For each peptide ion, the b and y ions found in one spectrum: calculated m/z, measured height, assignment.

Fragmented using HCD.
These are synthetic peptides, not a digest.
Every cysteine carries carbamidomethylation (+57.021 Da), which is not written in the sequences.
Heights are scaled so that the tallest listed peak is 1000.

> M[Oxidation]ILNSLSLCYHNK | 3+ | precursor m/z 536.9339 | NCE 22
	147.113, int 12 "y1"
	261.127, int 189 "b2"
	261.156, int 45 "y2"
	281.143, int 6 "y4++"
	361.158, int 27 "y5++"
	374.211, int 68 "b3"
	398.215, int 20 "y3"
	417.700, int 42 "y6++"
	461.216, int 92 "y7++"
	488.254, int 13 "b4"
	517.758, int 47 "y8++"
	561.274, int 131 "y9++"
	561.278, int 131 "y4"
	575.286, int 65 "b5"
	618.296, int 301 "y10++"
	674.838, int 1000 "y11++"
	688.370, int 13 "b6"
	721.309, int 84 "y5"
	731.380, int 100 "y12++"
	775.402, int 13 "b7"
	834.393, int 33 "y6"
	888.486, int 3 "b8"
	921.425, int 80 "y7"
	1034.509, int 5 "y8"
	1121.541, int 7 "y9"

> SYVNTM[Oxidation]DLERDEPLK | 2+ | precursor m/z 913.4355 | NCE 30
	147.113, int 368 "y1"
	251.103, int 870 "b2"
	260.197, int 99 "y2"
	350.171, int 245 "b3"
	357.250, int 1000 "y3"
	464.214, int 54 "b4"
	486.292, int 373 "y4"
	565.262, int 63 "b5"
	601.319, int 36 "y5"
	681.832, int 122 "y11++"
	735.314, int 35 "b12++"
	738.854, int 433 "y12++"
	757.420, int 213 "y6"
	783.841, int 119 "b13++"
	788.388, int 508 "y13++"
	869.919, int 53 "y14++"
	999.547, int 352 "y8"
	1114.574, int 244 "y9"
	1225.552, int 50 "b10"
	1261.609, int 162 "y10"
	1340.579, int 378 "b11"
	1362.657, int 196 "y11"
	1469.621, int 523 "b12"
	1476.700, int 287 "y12"
	1679.758, int 125 "b14"

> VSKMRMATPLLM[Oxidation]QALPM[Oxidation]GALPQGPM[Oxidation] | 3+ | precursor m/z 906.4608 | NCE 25
	166.053, int 54 "y1"
	263.106, int 721 "y2"
	320.127, int 568 "y3"
	448.186, int 25 "y4"
	545.239, int 1000 "y5"
	658.323, int 96 "y6"
	688.367, int 71 "b12++"
	752.396, int 123 "b13++"
	787.914, int 240 "b14++"
	844.456, int 318 "b15++"
	966.501, int 96 "b17++"
	1087.072, int 815 "b20++"
	1135.598, int 29 "b21++"
	1143.554, int 33 "y11"
	1199.628, int 292 "b22++"
	1228.138, int 203 "b23++"
	1687.906, int 35 "b15"

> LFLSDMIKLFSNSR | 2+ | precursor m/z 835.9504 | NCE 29
	175.119, int 122 "y1"
	261.160, int 820 "b2"
	374.244, int 191 "b3"
	376.194, int 70 "y3"
	426.240, int 25 "y7++"
	461.276, int 60 "b4"
	463.226, int 375 "y4"
	482.782, int 17 "y8++"
	576.303, int 140 "b5"
	605.816, int 121 "y10++"
	610.294, int 569 "y5"
	649.332, int 535 "y11++"
	705.874, int 961 "y12++"
	707.343, int 274 "b6"
	723.378, int 737 "y6"
	779.408, int 552 "y13++"
	820.427, int 122 "b7"
	851.473, int 1000 "y7"
	948.522, int 77 "b8"
	964.557, int 480 "y8"
	1061.606, int 164 "b9"
	1095.598, int 322 "y9"
	1208.675, int 72 "b10"
	1210.625, int 343 "y10"
	1297.657, int 608 "y11"
	1410.741, int 299 "y12"

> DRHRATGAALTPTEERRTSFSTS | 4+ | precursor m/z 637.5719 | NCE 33
	106.050, int 268 "y1"
	207.098, int 217 "y2"
	272.135, int 86 "b2"
	283.151, int 170 "b4++"
	318.670, int 62 "b5++"
	409.194, int 59 "b3"
	450.241, int 59 "b13+++"
	471.244, int 448 "y8++"
	525.284, int 141 "b10++"
	535.765, int 1000 "y9++"
	536.269, int 499 "b15+++"
	575.807, int 318 "b11++"
	640.337, int 97 "b17+++"
	674.858, int 147 "b13++"
	699.336, int 285 "y12++"
	737.380, int 91 "b6"
	739.379, int 585 "b14++"
	749.860, int 283 "y13++"
	759.384, int 415 "y21+++"
	803.900, int 94 "b15++"
	806.402, int 312 "y14++"
	841.921, int 259 "y15++"
	877.439, int 146 "y16++"
	905.950, int 131 "y17++"

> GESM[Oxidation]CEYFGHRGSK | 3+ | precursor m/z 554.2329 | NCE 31
	147.113, int 209 "y1"
	187.071, int 410 "b2"
	274.103, int 55 "b3"
	321.178, int 101 "y6++"
	394.712, int 97 "y7++"
	476.243, int 134 "y8++"
	540.765, int 147 "y9++"
	620.780, int 775 "y10++"
	641.348, int 212 "y6"
	694.298, int 262 "y11++"
	737.814, int 1000 "y12++"
	788.416, int 121 "y7"
	951.480, int 101 "y8"

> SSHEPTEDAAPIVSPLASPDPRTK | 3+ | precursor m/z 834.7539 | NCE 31
	147.113, int 18 "y1"
	251.161, int 5 "y4++"
	312.130, int 105 "b3"
	357.201, int 26 "y6++"
	400.717, int 29 "y7++"
	436.235, int 18 "y8++"
	441.173, int 257 "b4"
	442.175, int 63 "b8++"
	477.694, int 69 "b9++"
	492.777, int 12 "y9++"
	501.314, int 1000 "y4"
	513.212, int 107 "b10++"
	538.226, int 9 "b5"
	541.304, int 196 "y10++"
	561.739, int 237 "b11++"
	584.820, int 92 "y11++"
	618.281, int 61 "b12++"
	634.354, int 30 "y12++"
	639.273, int 10 "b6"
	667.815, int 27 "b13++"
	711.331, int 27 "b14++"
	713.394, int 107 "y6"
	739.422, int 79 "y14++"
	759.857, int 16 "b15++"
	768.316, int 30 "b7"
	774.941, int 13 "y15++"
	800.426, int 155 "y7"
	810.459, int 9 "y16++"
	816.399, int 17 "b16++"
	871.463, int 147 "y8"
	883.343, int 42 "b8"
	895.434, int 7 "b18++"
	954.380, int 111 "b9"
	984.547, int 51 "y9"
	1025.417, int 505 "b10"
	1031.544, int 124 "y20++"
	1081.600, int 358 "y10"
	1096.066, int 16 "y21++"
	1122.470, int 14 "b11"
	1168.632, int 228 "y11"
	1235.554, int 117 "b12"
	1267.700, int 93 "y12"
	1334.622, int 59 "b13"
	1380.785, int 7 "y13"
	1421.654, int 54 "b14"
	1477.837, int 74 "y14"
	1548.874, int 7 "y15"

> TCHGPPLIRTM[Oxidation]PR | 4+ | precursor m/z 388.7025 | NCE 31
	175.119, int 573 "y1"
	200.076, int 128 "b3++"
	226.123, int 22 "y5+++"
	228.587, int 38 "b4++"
	262.086, int 28 "b2"
	272.172, int 70 "y2"
	277.113, int 100 "b5++"
	333.864, int 37 "y8+++"
	338.682, int 45 "y5++"
	366.215, int 22 "y9+++"
	395.224, int 381 "y6++"
	399.145, int 76 "b3"
	430.908, int 103 "y11+++"
	451.766, int 375 "y7++"
	456.166, int 271 "b4"
	484.252, int 73 "y12+++"
	500.292, int 1000 "y8++"
	548.818, int 98 "y9++"
	553.219, int 54 "b5"
	577.329, int 261 "y10++"

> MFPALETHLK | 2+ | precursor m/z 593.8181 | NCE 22
	147.113, int 16 "y1"
	260.197, int 3 "y2"
	279.116, int 124 "b2"
	376.169, int 4 "b3"
	447.206, int 4 "b4"
	454.764, int 1000 "y8++"
	498.303, int 11 "y4"
	528.298, int 52 "y9++"
	560.290, int 9 "b5"
	627.346, int 21 "y5"
	689.333, int 7 "b6"
	740.430, int 26 "y6"
	811.467, int 21 "y7"
	908.520, int 311 "y8"
	1040.523, int 7 "b9"
	1055.588, int 12 "y9"

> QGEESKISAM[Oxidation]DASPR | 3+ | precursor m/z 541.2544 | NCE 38
	175.119, int 188 "y1"
	186.087, int 60 "b2"
	272.172, int 319 "y2"
	315.130, int 17 "b3"
	346.655, int 72 "y6++"
	359.204, int 459 "y3"
	382.174, int 11 "y7++"
	430.241, int 1000 "y4"
	545.268, int 875 "y5"
	546.279, int 208 "y10++"
	589.795, int 56 "y11++"
	692.303, int 206 "y6"
	763.340, int 142 "y7"
	850.372, int 417 "y8"
	963.456, int 131 "y9"

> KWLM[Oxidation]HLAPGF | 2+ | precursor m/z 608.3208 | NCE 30
	166.086, int 89 "y1"
	223.108, int 50 "y2"
	315.182, int 9 "b2"
	320.160, int 1000 "y3"
	356.684, int 32 "b5++"
	391.198, int 108 "y4"
	413.226, int 42 "b6++"
	428.266, int 11 "b3"
	448.744, int 81 "b7++"
	497.271, int 28 "b8++"
	525.781, int 41 "b9++"
	575.301, int 13 "b4"
	641.341, int 18 "y6"
	712.360, int 56 "b5"
	788.376, int 7 "y7"
	825.444, int 55 "b6"
	896.481, int 333 "b7"
	901.460, int 17 "y8"
	1050.555, int 8 "b9"
	1087.539, int 15 "y9"

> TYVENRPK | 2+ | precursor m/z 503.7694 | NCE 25
	265.118, int 814 "b2"
	371.714, int 297 "y6++"
	453.246, int 264 "y7++"
	514.310, int 306 "y4"
	643.352, int 275 "y5"
	742.421, int 1000 "y6"